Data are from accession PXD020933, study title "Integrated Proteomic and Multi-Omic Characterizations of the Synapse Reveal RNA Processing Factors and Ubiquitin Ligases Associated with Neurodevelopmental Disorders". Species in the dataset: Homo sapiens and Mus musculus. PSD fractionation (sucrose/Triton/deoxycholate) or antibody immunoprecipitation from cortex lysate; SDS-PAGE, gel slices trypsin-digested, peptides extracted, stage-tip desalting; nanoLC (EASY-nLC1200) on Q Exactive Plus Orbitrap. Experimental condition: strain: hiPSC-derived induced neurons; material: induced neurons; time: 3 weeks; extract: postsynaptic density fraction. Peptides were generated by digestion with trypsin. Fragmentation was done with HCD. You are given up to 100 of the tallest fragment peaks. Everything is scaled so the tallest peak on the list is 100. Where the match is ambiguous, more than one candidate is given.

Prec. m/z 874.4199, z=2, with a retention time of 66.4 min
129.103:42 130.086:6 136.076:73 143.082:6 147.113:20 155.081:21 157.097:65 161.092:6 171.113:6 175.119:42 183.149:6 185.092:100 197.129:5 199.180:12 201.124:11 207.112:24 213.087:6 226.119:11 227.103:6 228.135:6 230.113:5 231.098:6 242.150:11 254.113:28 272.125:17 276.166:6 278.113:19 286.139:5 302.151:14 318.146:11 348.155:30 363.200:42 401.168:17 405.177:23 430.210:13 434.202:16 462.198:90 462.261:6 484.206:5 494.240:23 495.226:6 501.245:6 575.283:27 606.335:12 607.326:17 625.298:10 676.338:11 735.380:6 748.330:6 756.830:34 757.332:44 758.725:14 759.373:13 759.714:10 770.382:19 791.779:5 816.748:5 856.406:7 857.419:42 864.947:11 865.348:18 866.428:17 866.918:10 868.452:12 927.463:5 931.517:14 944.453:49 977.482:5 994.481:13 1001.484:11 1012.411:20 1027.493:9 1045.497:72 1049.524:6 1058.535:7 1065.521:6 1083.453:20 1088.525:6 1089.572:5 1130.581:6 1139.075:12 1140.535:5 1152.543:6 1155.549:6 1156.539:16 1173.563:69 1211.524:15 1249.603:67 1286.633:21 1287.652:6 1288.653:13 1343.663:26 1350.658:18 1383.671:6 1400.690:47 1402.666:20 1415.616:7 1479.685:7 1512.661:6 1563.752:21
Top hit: (+26)-SAYGGLQTSSYLMSTR
Reliability: 0.90
Modified residues: an acetaldehyde adduct on the N-terminus
Precursor mass error: +0.3 ppm
Explained intensity: 54%
Bond coverage: 14 of 15
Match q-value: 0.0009
Protein match: Neurofilament light polypeptide (NEFL, P07196)
Location: 422-437
Taxon: Homo sapiens
Measured neutral mass: 1746.825 Da
Annotated peaks: 136.076 = immonium Y; 157.097 = a2; 171.113 = internal GL; 175.119 = y1; 185.092 = b2; 228.135 = internal GGL; 230.113 = internal QT; 242.150 = internal LQ; 276.166 = y2; 278.113 = internal YGG; 348.155 = b3; 363.200 = y3; 405.177 = b4; 434.202 = a5; 462.198 = b5; 494.240 = y4; 495.226 = internal SYLM; 575.283 = b6; 607.326 = y5; 770.382 = y6; 857.419 = y7; 944.453 = y8; 1027.493 = y9-H2O; 1045.497 = y9; 1155.549 = y10-H2O; 1156.539 = y10-NH3; 1173.563 = y10; 1286.633 = y11; 1343.663 = y12; 1383.671 = y13-NH3; 1400.690 = y13; 1563.752 = y14